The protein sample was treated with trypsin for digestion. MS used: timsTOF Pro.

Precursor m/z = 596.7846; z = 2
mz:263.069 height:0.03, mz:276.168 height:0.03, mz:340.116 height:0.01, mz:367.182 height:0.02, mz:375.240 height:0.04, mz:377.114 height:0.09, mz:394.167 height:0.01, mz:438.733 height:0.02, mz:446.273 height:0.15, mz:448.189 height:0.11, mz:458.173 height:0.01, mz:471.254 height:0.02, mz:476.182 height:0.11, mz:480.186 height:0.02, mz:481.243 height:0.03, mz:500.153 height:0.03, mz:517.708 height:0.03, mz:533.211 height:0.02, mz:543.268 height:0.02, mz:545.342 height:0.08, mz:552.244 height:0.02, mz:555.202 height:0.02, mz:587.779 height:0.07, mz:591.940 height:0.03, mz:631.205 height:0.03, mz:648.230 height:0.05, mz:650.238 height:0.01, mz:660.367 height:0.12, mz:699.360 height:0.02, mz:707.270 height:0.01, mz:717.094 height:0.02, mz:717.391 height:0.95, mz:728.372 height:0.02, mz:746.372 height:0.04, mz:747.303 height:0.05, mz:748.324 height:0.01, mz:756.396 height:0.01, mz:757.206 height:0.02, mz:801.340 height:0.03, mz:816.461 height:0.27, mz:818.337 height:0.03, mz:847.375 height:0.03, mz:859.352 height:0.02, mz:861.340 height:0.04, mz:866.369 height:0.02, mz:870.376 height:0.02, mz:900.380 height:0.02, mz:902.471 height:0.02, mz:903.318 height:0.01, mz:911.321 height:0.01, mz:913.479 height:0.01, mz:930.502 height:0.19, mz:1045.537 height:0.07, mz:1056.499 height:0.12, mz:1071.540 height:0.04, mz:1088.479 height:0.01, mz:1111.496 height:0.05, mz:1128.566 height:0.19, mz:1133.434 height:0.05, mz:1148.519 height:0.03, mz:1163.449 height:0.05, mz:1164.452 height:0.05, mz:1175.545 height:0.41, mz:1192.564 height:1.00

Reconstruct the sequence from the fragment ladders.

Precursor m/z 596.7846, charge 2+, neutral mass 1191.555 Da.

Beginning at water plus a proton (19.018), read the y ions from the C-terminus:
y2 276.168: +257.150 = a gap, perhaps E + K, or R + T
y3 375.240: +99.072 = V
y4 446.273: +71.033 = A
y5 545.342: +99.069 = V
y6 660.367: +115.025 = D
y7 717.391: +57.024 = G
y8 816.461: +99.070 = V
y9 930.502: +114.041 = N
y10 1045.537: +115.035 = D
Remainder from the last y ion to MH+: 147.02 = M(+15.99)

b fragments, read from the N-terminus, starting with one proton (1.007):
b2 263.069: +262.062 = a gap, perhaps D + M(+15.99), or M + M
b3 377.114: +114.045 = N
b4 476.182: +99.068 = V
b6 648.230: +172.048 = a gap, perhaps D + G
b7 747.303: +99.073 = V
b8 818.337: +71.034 = A
Subtracting water and the last b ion from MH+: 356.21 = a gap that this step does not resolve

So far the sequence reads M[+15.9949]DNVGDVAV<gap 257.150>, with masses in place of the unread parts.

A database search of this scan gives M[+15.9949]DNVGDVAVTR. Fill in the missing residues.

The gap of 257.150 is TR, calculated 257.149.
Calculated mass 1191.555 Da; observed 1191.555 Da.

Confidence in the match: 99%
Ions assigned: prec at 1192.564, y7 at 717.391, y8 at 816.461, y9 at 930.502, y4 at 446.273, y6 at 660.367, b4 at 476.182, a4 at 448.189, b3 at 377.114, y5 at 545.342, y10 at 1045.537, prec-H2O++ at 587.779, b7 at 747.303, b6 at 648.230, y3 at 375.240, y2 at 276.168, b2 at 263.069, b6-NH3 at 631.205, b8 at 818.337, b9-NH3 at 900.380, b4-H2O at 458.173, y9-NH3 at 913.479